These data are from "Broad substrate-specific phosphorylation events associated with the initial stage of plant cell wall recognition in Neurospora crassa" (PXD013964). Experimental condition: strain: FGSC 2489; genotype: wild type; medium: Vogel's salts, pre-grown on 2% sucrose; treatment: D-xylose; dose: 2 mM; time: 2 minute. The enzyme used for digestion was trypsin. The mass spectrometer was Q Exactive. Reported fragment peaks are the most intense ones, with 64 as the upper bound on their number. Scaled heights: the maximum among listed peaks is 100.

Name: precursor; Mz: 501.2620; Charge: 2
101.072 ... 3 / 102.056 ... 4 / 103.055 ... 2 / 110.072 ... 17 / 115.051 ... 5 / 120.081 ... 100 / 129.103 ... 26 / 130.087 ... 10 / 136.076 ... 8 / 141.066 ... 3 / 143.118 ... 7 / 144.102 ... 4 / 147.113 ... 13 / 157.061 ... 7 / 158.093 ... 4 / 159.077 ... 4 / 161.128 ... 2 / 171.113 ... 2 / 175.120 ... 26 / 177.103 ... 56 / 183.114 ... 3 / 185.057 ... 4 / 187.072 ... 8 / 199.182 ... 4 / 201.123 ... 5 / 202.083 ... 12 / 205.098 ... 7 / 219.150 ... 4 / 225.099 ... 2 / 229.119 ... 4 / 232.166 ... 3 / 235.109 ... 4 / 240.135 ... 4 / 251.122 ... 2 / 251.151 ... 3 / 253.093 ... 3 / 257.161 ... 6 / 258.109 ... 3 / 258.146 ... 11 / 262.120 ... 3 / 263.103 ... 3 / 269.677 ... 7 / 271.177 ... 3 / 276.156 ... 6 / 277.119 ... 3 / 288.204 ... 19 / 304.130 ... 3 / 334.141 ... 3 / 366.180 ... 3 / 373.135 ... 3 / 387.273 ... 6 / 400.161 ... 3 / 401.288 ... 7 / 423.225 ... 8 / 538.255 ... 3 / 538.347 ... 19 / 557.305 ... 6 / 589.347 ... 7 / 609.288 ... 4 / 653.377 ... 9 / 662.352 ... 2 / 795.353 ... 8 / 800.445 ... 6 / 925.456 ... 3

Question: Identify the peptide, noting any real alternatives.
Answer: SNFN[Deamidated]HILR
Estimated probability: 99%

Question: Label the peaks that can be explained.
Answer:
110.072  imm. H
120.081  imm. F
158.093  y1-NH3
175.120  y1
185.057  b2-NH3
202.083  b2
225.099  int(N[Deamidated]H-CO)
235.109  int(FN[Deamidated]-CO)
251.151  int(HI)
253.093  int(N[Deamidated]H)
262.120  int(NF)
263.103  int(FN[Deamidated])
269.677  y4++
271.177  y2-NH3
288.204  y2
366.180  int(N[Deamidated]HI)
400.161  int(FN[Deamidated]H)
401.288  y3
538.347  y4
653.377  y5
800.445  y6

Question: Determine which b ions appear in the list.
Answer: b2.

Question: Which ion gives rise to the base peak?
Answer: Identity of m/z 120.081: imm. F - the immonium ion of phenylalanine.